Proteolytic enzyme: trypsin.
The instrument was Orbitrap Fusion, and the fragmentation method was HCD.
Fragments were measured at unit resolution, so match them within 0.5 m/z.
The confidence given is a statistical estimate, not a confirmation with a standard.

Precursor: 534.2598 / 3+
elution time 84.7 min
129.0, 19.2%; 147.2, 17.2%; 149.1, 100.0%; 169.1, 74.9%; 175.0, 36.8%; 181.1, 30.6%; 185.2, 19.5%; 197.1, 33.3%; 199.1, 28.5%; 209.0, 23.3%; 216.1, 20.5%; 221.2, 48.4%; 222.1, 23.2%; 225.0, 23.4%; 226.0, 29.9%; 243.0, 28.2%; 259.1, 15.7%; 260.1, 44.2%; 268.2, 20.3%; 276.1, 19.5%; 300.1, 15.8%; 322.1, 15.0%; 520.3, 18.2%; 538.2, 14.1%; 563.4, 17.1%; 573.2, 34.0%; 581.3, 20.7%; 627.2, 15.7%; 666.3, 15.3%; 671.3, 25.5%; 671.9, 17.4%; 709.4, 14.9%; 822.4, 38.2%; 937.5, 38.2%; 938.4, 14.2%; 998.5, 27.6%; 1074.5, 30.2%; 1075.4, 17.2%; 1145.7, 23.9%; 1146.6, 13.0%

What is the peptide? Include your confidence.
MQPVAHDLQQMFR
Probability correct: 99%

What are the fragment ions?
175.0: y1; 243.0: b2-NH3; 260.1: b2; 322.1: y2; 538.2: y8^2; 573.2: y9^2; 581.3: y4; 671.3: y11^2; 709.4: y5; 822.4: y6; 937.5: y7; 938.4: y7 13C; 1074.5: y8; 1075.4: y8 13C; 1145.7: y9; 1146.6: y9 13C

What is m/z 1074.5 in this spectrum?
That peak, m/z 1074.5, is y8: the last 8 residues (HDLQQMFR), charge 1+.

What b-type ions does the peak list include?
b2.